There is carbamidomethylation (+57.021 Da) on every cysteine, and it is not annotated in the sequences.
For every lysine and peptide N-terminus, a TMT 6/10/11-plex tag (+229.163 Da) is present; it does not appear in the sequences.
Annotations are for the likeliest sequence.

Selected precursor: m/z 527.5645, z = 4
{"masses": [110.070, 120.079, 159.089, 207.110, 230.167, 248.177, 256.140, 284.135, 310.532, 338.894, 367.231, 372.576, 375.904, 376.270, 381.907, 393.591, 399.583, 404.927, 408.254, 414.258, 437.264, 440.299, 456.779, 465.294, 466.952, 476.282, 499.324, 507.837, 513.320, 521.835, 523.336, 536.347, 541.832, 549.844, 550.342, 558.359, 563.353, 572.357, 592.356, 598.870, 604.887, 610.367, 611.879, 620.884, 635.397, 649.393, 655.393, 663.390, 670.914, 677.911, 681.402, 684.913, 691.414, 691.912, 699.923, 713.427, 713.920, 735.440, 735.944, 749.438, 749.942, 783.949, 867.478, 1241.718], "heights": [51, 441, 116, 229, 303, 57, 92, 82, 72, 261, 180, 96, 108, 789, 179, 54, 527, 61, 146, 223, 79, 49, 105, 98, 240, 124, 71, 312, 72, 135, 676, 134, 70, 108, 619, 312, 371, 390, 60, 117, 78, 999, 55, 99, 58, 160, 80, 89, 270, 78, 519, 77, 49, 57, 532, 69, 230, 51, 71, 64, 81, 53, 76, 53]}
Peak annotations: 376.27 [y1]; 523.34 [y2]; 610.37 [y3]; 681.40 [y4]; 867.48 [y5]; 465.29 [b4(2+)]; 310.53 [b4(3+)]; 521.84 [b5(2+)]; 572.36 [b6(2+)]; 381.91 [b6(3+)]; 620.88 [b7(2+)]; 414.26 [b7(3+)]; 713.92 [b8(2+)]; 476.28 [b8(3+)]; 749.44 [b9(2+)]; 592.36 [y3-18]; 663.39 [y4-18]; 456.78 [b4-17(2+)]; 513.32 [b5-17(2+)]; 563.35 [b6-18(2+)]; 611.88 [b7-18(2+)]; 783.95 [b10-18(2+)]; 256.14 [PW-28 internal]; 284.14 [PW internal]; 120.08 [Imm-F]; 159.09 [Imm-W]; 230.17 [tag ion]; 749.94 [b9(2+) iso1]
Assignment: KREGITPWASFK (confidence 99%)
Molecular formula: C90[13C]12H162N21[15N]3O23; Theoretical neutral mass: 2106.2558 Da; Mass error: -12.8 ppm; Order taken from the database: K1-G4

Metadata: The sample was prepared from Mus musculus. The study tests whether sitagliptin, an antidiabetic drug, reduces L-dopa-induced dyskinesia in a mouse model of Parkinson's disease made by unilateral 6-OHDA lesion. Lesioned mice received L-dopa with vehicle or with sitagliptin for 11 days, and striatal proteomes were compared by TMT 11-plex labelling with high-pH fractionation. Sample conditions: run type: fraction series; material: striatum; mixed conditions: vehicle + L-dopa and sitagliptin + L-dopa; fraction: fraction 07. Cleavage enzyme: trypsin. The spectra come from Orbitrap Exploris 240, and fragmentation was by HCD.